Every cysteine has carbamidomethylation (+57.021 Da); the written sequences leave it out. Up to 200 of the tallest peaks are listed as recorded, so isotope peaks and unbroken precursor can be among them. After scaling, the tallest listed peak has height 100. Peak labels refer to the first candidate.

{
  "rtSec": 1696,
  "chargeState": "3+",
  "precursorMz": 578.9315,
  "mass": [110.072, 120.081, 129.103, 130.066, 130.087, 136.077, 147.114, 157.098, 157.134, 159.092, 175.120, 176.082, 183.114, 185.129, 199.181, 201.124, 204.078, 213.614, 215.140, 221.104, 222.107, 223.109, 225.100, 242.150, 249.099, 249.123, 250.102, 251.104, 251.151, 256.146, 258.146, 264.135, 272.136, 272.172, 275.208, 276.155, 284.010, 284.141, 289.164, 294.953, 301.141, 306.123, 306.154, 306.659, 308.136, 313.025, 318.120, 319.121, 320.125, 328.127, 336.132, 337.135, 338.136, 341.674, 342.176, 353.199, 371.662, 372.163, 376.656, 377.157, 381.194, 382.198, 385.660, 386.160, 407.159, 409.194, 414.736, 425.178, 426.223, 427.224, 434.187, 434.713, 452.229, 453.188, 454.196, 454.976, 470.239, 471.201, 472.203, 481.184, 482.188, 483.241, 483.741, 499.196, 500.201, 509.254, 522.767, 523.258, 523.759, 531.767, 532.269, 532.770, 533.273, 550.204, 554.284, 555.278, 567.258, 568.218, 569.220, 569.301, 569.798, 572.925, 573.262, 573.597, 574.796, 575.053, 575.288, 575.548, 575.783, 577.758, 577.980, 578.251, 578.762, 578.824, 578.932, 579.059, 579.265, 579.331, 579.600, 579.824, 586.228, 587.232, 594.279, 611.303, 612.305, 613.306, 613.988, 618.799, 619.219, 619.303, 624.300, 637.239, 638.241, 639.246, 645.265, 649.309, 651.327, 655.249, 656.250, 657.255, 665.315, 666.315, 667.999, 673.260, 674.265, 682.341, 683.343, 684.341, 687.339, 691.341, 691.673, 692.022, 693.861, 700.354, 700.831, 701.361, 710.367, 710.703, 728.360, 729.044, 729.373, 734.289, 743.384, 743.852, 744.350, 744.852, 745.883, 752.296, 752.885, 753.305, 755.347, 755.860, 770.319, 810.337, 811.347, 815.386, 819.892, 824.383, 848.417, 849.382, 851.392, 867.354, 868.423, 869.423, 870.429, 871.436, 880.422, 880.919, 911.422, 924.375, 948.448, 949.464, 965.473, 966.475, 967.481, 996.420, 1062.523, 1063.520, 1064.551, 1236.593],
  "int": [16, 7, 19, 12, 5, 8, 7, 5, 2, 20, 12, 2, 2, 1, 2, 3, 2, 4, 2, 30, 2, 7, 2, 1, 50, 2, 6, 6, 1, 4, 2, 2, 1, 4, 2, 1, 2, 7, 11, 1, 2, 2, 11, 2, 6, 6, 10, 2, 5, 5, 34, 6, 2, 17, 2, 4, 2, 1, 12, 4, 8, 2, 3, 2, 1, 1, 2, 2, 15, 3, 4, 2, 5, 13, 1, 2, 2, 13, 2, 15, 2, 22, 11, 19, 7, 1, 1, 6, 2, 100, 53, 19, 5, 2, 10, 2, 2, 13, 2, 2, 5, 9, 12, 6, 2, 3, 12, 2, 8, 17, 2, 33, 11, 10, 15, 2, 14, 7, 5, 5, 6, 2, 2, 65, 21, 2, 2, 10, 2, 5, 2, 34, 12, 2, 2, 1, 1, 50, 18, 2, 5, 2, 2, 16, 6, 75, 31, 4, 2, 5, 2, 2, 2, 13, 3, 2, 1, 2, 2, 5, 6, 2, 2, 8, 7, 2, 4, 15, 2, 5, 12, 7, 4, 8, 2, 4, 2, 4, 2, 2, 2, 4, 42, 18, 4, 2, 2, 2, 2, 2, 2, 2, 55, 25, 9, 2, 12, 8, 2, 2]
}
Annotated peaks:
175.120,y1
289.164,y2
426.223,y3
213.614,y3++
554.284,y4
611.303,y5
306.154,y5++
682.341,y6
341.674,y6++
868.423,y7
434.713,y7++
965.473,y8
483.241,y8++
1062.523,y9
531.767,y9++
575.288,y10++
1236.593,y11
618.799,y11++
743.852,y13++
249.099,b2
336.132,b3
499.196,b4
586.228,b5
673.260,b6
770.319,b7
385.660,b7++
434.187,b8++
272.136,y2-NH3
409.194,y3-NH3
594.279,y5-NH3
665.315,y6-NH3
851.392,y7-NH3
948.448,y8-NH3
523.258,y9-NH3++
318.120,b3-H2O
481.184,b4-H2O
568.218,b5-H2O
655.249,b6-H2O
328.127,b6-H2O++
752.296,b7-H2O
376.656,b7-H2O++
425.178,b8-H2O++
221.104,a2
308.136,a3
471.201,a4
645.265,a6
572.925,parent-H2O+++
573.262,parent-NH3+++
578.932,parent+++
223.109,internal SY-CO
225.100,internal HS
251.104,internal SY
256.146,internal PW-CO
284.141,internal PW
320.125,internal SYS-H2O
338.136,internal SYS
381.194,internal PPW
452.229,internal PPWA
509.254,internal PPWAG
110.072,H immonium
136.077,Y immonium
159.092,W immonium
222.107,a2 isotope
250.102,b2 isotope
306.659,y5++ isotope
319.121,b3-H2O isotope
337.135,b3 isotope
342.176,y6++ isotope
377.157,b7-H2O++ isotope
382.198,internal PPW isotope
386.160,b7++ isotope
427.224,y3 isotope
472.203,a4 isotope
482.188,b4-H2O isotope
483.741,y8++ isotope
500.201,b4 isotope
523.759,y9-NH3++ isotope
532.269,y9++ isotope
532.770,y9++ 2nd isotope
533.273,y9++ 3rd isotope
569.220,b5-H2O isotope
573.597,parent-NH3+++ isotope
579.265,parent+++ isotope
579.600,parent+++ 2nd isotope
587.232,b5 isotope
612.305,y5 isotope
613.306,y5 2nd isotope
619.303,y11++ isotope
656.250,b6-H2O isotope
657.255,b6-H2O 2nd isotope
666.315,y6-NH3 isotope
674.265,b6 isotope
683.343,y6 isotope
684.341,y6 2nd isotope
744.350,y13++ isotope
744.852,y13++ 2nd isotope
753.305,b7-H2O isotope
869.423,y7 isotope
870.429,y7 2nd isotope
871.436,y7 3rd isotope
966.475,y8 isotope
967.481,y8 2nd isotope
1063.520,y9 isotope
Proposed sequence: (pyro)-QHSYSSPPWAGQHNR (99%)
Formula: C76H103N25O23
Monoisotopic mass: 1733.7659 Da
Precursor mass error: +3.9 ppm
Intensity explained: 75%
Bonds covered: 13 of 14

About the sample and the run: In terms of species, the sample is from Homo sapiens. Fragmentation was done with HCD.